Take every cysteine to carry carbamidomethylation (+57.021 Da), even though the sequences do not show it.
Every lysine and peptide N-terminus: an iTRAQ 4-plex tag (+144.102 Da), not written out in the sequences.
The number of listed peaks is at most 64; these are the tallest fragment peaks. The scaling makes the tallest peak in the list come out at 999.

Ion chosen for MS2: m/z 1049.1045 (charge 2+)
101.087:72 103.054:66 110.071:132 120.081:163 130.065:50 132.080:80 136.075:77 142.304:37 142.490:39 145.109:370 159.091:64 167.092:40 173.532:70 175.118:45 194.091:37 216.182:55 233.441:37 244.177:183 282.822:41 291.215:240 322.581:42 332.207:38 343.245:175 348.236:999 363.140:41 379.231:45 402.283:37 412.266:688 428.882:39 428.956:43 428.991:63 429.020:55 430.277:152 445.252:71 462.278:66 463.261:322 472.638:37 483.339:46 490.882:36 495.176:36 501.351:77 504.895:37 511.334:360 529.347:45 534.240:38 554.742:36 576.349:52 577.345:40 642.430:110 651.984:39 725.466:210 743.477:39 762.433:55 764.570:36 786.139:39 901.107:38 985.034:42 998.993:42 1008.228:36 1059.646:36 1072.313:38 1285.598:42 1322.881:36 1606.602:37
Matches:
* VVSVLTVLHQDWLN[+0.9840]GK (confidence 98%)
Mods: deamidation on N14
Matched intensity: 68%
Bonds covered: 11 of 15
Precursor neutral mass: 2096.194 Da
Identified fragments:
y1+	291.215
y2+	348.236
y3+	463.261
y4+	576.349
y5+	762.433
b1+	244.177
b2+	343.245
b3+	430.277
b4+	529.347
b5+	642.430
b6+	743.477
y3-H2O+	445.252
b3-H2O+	412.266
b4-H2O+	511.334
b6-H2O+	725.466
a1+	216.182
a3+	402.283
a4+	501.351
imm H	110.071
imm W	159.091
cleaved tag	145.109

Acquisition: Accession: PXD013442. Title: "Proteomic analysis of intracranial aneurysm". The sample comes from Homo sapiens. Sample conditions: material: brain vessel tissue; groups in itraq mix: control and three intracranial aneurysm subgroups (pooled). Proteins were proteolysed with trypsin. For these measurements the instrument was LTQ Orbitrap and fragmentation was done by HCD.